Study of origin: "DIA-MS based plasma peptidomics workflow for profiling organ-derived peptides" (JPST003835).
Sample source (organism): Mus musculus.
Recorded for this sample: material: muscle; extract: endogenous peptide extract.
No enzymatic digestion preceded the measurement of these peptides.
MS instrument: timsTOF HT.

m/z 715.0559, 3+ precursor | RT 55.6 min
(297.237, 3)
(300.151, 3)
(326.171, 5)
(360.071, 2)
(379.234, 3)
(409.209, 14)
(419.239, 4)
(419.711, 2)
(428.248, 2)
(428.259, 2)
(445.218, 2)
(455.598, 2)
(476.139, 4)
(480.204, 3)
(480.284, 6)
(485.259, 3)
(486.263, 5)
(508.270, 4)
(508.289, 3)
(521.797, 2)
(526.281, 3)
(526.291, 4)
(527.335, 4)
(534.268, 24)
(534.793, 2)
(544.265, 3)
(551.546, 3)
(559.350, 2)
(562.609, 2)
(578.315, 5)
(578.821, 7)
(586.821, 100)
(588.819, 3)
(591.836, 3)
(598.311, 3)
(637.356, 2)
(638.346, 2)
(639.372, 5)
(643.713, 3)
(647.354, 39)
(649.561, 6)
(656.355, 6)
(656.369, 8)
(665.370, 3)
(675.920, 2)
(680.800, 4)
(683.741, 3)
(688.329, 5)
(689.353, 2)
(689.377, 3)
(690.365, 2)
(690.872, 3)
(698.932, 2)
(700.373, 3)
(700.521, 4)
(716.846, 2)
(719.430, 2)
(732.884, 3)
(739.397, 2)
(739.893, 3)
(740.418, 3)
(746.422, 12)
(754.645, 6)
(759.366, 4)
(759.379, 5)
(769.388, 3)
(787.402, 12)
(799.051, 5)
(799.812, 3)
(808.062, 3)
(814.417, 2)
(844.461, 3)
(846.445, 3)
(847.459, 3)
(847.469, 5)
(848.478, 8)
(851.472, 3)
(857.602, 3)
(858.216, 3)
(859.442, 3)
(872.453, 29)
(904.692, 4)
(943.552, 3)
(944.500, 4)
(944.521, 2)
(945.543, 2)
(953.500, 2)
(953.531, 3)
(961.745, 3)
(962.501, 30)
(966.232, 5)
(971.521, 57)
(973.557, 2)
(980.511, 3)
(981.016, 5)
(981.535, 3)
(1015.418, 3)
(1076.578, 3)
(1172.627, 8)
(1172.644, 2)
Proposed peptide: AIMEKGELVPLDTVLDMLR (secure, 99%)
Calculated monoisotopic mass: 2142.1428 Da
Intensity explained: 57%
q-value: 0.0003
Source protein: Adenylate kinase isoenzyme 1 (Ak1, Q9R0Y5)
Taxon: Mus musculus
Neutral mass: 2142.146 Da
Order not shown by the fragments: A1-E4, K5-E7, M17-R19
Peak identities:
586.82 y(10)^2
971.52 b(9)
647.35 y(5)
962.50 y(8)
872.45 b(8)
534.27 y(4)
746.42 y(6)
1172.63 y(10)
639.37 internal-PLDTVL
847.47 y(7)
578.32 y(10)-NH3^2
326.17 internal-PLD
486.26 b(9)^2
419.24 y(3)
759.37 b(7)
944.50 y(8)-H2O
739.89 b(14)-H2O^2
526.28 b(10)-NH3^2
690.87 b(13)-H2O^2 13C
844.46 a(8)
445.22 b(4)
534.79 b(10)^2
428.25 internal-KGEL
953.50 b(9)-H2O
690.37 b(13)-H2O^2